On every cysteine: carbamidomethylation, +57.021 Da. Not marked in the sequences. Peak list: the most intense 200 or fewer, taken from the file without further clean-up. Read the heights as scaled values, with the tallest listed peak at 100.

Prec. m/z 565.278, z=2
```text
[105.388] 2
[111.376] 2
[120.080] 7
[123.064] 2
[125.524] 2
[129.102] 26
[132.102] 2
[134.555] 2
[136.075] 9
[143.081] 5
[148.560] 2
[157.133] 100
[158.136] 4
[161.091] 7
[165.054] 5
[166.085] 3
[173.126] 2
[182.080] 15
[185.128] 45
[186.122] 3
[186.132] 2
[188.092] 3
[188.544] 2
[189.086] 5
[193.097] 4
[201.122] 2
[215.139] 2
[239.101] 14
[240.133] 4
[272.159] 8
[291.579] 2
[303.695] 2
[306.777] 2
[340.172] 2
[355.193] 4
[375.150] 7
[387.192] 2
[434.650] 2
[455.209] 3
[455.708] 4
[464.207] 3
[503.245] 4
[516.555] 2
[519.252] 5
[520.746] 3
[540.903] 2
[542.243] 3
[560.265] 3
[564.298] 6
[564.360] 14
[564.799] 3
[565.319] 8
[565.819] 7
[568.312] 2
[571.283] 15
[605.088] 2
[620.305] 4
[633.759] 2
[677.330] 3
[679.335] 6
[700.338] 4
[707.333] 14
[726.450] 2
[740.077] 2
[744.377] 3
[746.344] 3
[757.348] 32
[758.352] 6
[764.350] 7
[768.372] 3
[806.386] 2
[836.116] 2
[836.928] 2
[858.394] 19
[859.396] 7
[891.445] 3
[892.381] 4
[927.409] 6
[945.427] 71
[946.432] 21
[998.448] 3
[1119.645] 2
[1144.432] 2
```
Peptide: ALSTGEKGFGY
Match confidence: 0.99
Molecular formula: C51H76N12O17; Calculated monoisotopic mass: 1128.5451 Da; Explained intensity: 66%; Protein: Peptidyl-prolyl cis-trans isomerase A (PPIA, P62937); Stretches of unproven order: A1-L2, G5-E6, K7-G8
Fragment assignments: 157.13 -> a2 | 945.43 -> y9 | 185.13 -> b2 | 757.35 -> y7 | 946.43 -> y9 isotope | 858.39 -> y8 | 571.28 -> y5 | 182.08 -> y1 | 239.10 -> y2 | 136.08 -> imm(Y) | 272.16 -> b3 | 120.08 -> imm(F) | 161.09 -> internal ST-CO | 859.40 -> y8 isotope | 375.15 -> internal STGE | 758.35 -> y7 isotope | 927.41 -> y9-H2O | 189.09 -> internal ST | 158.14 -> a2 isotope | 355.19 -> b4-H2O | 464.21 -> y9-H2O++ | 891.45 -> b9 | 186.12 -> internal KG | 744.38 -> b8 | 201.12 -> internal LS | 173.13 -> internal LS-CO | 186.13 -> b2 isotope

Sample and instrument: The sample under study is from Homo sapiens. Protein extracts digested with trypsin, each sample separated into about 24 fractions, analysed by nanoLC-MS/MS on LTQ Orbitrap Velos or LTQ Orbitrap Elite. For these spectra the fragmentation method was HCD.